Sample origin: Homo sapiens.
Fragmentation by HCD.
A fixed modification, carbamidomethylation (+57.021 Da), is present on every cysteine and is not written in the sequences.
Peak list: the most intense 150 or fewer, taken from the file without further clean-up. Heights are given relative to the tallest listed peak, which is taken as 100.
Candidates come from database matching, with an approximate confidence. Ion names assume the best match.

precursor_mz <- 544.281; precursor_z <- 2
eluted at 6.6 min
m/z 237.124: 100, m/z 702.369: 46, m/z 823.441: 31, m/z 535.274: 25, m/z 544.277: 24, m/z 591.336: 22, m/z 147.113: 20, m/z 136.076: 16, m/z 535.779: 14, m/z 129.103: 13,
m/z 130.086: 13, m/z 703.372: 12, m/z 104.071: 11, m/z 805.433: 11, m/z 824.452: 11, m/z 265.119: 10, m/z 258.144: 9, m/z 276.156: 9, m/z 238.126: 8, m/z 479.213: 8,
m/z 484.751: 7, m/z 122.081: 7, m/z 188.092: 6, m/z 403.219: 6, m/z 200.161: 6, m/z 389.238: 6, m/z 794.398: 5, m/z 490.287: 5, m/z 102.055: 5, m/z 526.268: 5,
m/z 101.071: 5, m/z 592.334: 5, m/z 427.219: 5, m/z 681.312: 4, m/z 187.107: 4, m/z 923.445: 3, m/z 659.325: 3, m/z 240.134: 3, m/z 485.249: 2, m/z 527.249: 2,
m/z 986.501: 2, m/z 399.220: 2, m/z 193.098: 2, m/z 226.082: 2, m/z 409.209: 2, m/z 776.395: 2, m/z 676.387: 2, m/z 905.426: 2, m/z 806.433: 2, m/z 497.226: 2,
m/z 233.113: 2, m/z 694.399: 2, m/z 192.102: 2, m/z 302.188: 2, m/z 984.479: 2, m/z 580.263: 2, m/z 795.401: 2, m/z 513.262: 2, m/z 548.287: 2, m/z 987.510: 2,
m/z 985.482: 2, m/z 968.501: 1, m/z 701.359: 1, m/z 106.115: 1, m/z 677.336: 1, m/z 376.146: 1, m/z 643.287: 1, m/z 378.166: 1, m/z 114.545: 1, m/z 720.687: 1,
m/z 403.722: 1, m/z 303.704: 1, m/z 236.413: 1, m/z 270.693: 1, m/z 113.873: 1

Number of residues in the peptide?
Residues: 8.

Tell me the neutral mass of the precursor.
With 1.00728 as the proton mass, (m/z − 1.00728) × 2 = 1086.547 Da.

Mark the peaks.
129.10: y1-H2O
130.09: y1-NH3
136.08: immonium Y
147.11: y1
237.12: a2
238.13: a2 iso1
258.14: y2-H2O
265.12: b2
276.16: y2
389.24: y3
403.22: y6-H2O++
403.72: y6-H2O++ iso1
484.75: y7-H2O++
485.25: y7-H2O++ iso1
490.29: y4
535.27: parent-H2O++
535.78: parent-H2O++ iso1
544.28: parent++
548.29: int FWTL
580.26: b4-H2O
681.31: b5-H2O
794.40: b6-H2O
795.40: b6-H2O iso1
805.43: y6-H2O
806.43: y6-H2O iso1
823.44: y6
824.45: y6 iso1
923.45: b7-H2O
968.50: y7-H2O
986.50: y7
987.51: y7 iso1

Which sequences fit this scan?
TYFWTLQ[+0.9840]K
Estimated probability: 0.90

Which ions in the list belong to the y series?
y1, y2, y3, y4, y6 and y7.

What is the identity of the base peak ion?
The peak at m/z 237.124 is the ion a2, which here means the first 2 residues (TY), charge 1+, minus CO.